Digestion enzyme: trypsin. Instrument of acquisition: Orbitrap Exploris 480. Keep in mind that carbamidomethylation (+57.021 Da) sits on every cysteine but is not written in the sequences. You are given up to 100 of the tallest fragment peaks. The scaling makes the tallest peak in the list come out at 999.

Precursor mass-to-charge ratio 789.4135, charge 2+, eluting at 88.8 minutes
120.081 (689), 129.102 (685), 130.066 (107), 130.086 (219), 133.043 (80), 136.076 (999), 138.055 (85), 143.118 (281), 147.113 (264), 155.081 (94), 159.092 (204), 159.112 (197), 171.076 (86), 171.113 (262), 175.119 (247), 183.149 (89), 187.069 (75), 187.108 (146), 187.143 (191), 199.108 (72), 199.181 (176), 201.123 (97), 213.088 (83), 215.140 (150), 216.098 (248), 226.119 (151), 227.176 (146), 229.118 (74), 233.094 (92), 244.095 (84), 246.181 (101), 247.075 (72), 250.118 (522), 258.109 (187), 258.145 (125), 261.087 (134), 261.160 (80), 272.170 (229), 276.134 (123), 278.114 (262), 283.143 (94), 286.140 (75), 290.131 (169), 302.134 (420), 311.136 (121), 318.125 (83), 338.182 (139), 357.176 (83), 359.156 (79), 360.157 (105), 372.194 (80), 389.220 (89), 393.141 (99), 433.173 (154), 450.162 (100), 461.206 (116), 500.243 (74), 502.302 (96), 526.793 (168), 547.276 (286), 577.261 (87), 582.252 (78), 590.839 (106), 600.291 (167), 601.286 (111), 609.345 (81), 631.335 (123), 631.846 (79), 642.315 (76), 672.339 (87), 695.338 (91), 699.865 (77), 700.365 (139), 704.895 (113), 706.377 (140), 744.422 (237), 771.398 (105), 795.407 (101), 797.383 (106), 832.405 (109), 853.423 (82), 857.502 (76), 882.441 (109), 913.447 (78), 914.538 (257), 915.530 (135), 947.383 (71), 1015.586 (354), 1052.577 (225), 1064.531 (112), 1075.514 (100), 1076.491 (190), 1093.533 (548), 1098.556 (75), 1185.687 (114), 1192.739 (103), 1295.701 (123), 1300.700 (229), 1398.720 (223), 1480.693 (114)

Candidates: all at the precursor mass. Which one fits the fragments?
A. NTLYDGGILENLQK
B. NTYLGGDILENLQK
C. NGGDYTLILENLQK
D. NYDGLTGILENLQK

Candidate D. b and y ions that find a matching peak: 7 for A, 6 for B, 5 for C and 12 for D.

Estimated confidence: high, 99%
Explained peaks:
y1-H2O 129.102
y1-NH3 130.086
imm. Y 136.076
y1 147.113
a2 250.118
y2-NH3 258.145
b2-NH3 261.087
b2 278.114
internal-DGL 286.140
internal-LEN 357.176
b3 393.141
b4 450.162
y4 502.302
y5 631.335
y6 744.422
y7 857.502
y8 914.538
y9 1015.586
y11 1185.687
y12 1300.700